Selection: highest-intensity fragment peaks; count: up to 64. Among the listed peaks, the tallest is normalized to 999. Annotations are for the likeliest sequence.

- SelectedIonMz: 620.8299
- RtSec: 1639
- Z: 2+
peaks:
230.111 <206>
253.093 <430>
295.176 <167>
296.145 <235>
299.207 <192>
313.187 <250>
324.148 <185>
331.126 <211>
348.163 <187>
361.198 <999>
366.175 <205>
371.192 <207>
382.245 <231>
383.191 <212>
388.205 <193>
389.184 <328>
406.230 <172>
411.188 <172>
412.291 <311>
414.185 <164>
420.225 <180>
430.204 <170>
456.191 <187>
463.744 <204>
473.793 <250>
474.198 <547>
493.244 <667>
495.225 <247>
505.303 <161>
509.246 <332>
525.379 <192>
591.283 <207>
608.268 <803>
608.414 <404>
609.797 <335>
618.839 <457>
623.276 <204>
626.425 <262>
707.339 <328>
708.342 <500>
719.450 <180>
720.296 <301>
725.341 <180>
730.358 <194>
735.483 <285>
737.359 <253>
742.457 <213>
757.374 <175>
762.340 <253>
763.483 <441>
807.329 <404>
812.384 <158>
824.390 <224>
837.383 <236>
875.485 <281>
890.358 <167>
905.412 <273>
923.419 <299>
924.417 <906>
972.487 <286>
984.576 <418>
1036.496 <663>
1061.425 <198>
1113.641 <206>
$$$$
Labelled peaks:
y4	406.230
y5	505.303
y8	875.485
b2	253.093
b3	366.175
b5	623.276
b3-18	348.163
Top candidate: DHIQEIVTTGK
How sure: 90%
Alternatives: -
Formula: C53H89N15O19; Error: -0.5 ppm; Matched intensity: 9%; Bonds covered: 5 of 10; Order taken from the database: D1-H2, Q4-E5, T8-K11

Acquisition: Species: Arabidopsis thaliana. Sample details: extract: IgG bead affinity purification, in-gel tryptic digest. Cleaved with trypsin. Instrument | maXis.